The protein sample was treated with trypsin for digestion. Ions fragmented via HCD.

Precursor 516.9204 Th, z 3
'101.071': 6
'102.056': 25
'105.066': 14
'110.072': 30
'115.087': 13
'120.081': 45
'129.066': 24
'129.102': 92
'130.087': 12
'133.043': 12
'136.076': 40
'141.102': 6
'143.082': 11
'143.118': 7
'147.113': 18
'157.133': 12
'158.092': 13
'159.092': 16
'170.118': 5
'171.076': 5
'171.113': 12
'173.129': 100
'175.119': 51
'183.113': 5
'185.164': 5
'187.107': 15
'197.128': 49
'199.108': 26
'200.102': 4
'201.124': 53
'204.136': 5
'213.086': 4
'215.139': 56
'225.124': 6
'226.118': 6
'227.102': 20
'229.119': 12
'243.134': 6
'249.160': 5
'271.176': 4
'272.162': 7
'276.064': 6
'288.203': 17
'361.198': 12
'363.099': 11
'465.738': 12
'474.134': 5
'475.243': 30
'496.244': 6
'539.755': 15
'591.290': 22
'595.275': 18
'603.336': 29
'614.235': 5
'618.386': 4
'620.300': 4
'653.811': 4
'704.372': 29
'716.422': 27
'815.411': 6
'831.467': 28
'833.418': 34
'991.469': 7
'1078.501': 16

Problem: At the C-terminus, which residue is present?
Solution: Arginine (R).

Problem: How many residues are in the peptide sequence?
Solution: It has 12 residues.

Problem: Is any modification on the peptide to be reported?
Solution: Yes. To be listed: carbamidomethylation on C6.

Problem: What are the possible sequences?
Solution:
#1 EIVESC(cam)DLKNWR	99%

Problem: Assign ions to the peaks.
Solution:
a1	102.056
Imm-C(cam)	133.043
y1-NH3	158.092
Imm-W	159.092
y1	175.119
a2	215.139
b2-H2O	225.124
b2	243.134
y2	361.198
int(SC(cam)D)	363.099
y3	475.243
y7^2	496.244
y8^2	539.755
y9-H2O^2	595.275
y4	603.336
y10^2	653.811
y5	716.422
y7	991.469
y8	1078.501